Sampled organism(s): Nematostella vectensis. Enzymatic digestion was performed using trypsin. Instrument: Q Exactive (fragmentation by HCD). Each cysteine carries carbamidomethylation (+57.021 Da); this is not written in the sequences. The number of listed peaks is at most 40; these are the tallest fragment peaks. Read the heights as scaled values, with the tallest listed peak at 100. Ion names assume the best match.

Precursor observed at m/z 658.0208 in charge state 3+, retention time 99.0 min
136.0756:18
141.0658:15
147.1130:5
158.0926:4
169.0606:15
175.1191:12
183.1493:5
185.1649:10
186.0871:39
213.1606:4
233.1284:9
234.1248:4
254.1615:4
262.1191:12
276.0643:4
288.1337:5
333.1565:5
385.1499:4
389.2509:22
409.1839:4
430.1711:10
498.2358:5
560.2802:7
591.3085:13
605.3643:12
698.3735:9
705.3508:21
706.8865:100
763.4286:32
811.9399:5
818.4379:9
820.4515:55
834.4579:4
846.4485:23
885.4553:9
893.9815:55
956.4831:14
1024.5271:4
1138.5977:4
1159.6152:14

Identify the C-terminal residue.
Arginine, i.e. R.

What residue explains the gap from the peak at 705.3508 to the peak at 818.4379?
The step is 113.0871; leucine or isoleucine (L/I) has residue mass 113.0841 and matches it.

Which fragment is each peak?
175.1191 y1 +R | 389.2509 y3 +LT | 591.3085 y5 +SD | 705.3508 y6 +N | 818.4379 y7 +L | 1159.6152 y10 +PIM | 706.8865 y12²⁺ +PR | 763.4286 y13²⁺ +L | 820.4515 y14²⁺ +N | 893.9815 y15²⁺ +F | 186.0871 b2 +AN | 333.1565 b3 +F | 560.2802 b5 +NL | 698.3735 y12-NH3²⁺ | 811.9399 y14-NH3²⁺ | 169.0606 b2-NH3 | 430.1711 b4-NH3 | 158.0926 a2 | 234.1248 int(NF-CO) | 254.1615 int(PR) | 262.1191 int(NF)

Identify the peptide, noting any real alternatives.
ANFNLPRPIMLNSDLTR - 0.99

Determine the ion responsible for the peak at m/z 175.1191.
It is y1 at m/z 175.1191: the last residue (R), charge 1+.

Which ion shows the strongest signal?
m/z 706.8865 corresponds to y12²⁺, i.e. the last 12 residues (PRPIMLNSDLTR), charge 2+.